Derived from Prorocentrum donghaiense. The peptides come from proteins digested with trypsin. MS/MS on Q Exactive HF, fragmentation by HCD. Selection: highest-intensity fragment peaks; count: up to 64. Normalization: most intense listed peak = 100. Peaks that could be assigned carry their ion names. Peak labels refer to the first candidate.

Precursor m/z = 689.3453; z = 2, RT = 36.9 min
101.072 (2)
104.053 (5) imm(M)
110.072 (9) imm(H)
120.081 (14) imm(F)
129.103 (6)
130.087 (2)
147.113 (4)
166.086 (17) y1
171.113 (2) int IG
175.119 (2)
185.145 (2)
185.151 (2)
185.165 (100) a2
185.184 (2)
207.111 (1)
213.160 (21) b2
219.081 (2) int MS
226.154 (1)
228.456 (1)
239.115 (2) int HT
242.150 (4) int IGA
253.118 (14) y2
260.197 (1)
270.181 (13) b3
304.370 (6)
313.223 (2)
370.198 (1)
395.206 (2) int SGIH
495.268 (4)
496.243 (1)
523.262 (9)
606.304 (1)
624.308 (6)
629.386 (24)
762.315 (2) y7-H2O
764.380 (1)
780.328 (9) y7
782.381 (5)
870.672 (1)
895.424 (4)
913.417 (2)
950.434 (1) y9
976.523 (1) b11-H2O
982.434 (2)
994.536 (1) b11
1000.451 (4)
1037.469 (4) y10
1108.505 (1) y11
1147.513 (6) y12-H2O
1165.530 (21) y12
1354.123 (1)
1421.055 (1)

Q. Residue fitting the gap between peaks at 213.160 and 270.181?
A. With a residue mass of 57.021, glycine (G) matches the gap of 57.021.

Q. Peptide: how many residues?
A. A total of 14 residues.

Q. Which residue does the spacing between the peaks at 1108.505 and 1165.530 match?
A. The step is 57.025; glycine (G) has residue mass 57.021 and matches it.

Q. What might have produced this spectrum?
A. VIGASGIHTGTMSF
Probability correct: 99%

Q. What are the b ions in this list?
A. b2, b3 and b11.

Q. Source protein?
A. ribulose-bisphosphate carboxylase (rbcL, U3NHZ5), residues 358 to 371; it is shared, with other genes numbering 25.

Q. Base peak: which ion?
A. What appears at m/z 185.165 is a2, namely the first 2 residues (VI), charge 1+, minus CO.

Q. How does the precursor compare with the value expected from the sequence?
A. We calculate m/z 689.3452, so the error is +0.2 ppm.